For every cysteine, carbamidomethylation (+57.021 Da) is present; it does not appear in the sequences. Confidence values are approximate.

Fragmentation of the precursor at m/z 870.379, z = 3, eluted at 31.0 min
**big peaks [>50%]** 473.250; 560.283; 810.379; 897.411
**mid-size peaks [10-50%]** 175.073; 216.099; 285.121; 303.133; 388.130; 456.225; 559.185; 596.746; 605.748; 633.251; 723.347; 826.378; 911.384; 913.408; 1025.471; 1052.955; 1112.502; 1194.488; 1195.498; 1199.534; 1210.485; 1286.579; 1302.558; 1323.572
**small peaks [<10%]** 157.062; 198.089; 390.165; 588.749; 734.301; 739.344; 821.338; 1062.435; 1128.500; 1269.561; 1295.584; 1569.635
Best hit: SNM[Oxidation]HFTSSSTGGLSSSQSSYSPSNR
Estimated confidence: secure, 99%
Lower-ranked matches: none in contention
Chemical formula: C104H161N33O44S; Backbone bonds with an ion: 13 of 24; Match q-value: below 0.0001; Residues the ladder does not order: S1-F5, S8-G12, P22-R25
Peak labels:
157.062,internal-SS-H2O
175.073,internal-SS
198.089,internal-SQ-H2O
216.099,internal-SQ
285.121,b3-CH4SO
303.133,internal-SSQ
390.165,internal-SSSQ
456.225,y4-NH3
473.250,y4
560.283,y5
596.746,b12-H2O++
605.748,b12++
633.251,b5
723.347,y6
734.301,b6
810.379,y7
821.338,b7
897.411,y8
1025.471,y9
1112.502,y10
1199.534,y11
1210.485,b12
1286.579,y12
1295.584,a13
1323.572,b13

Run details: Proteins were proteolysed with trypsin. Run on Orbitrap Exploris 480, fragmented with HCD.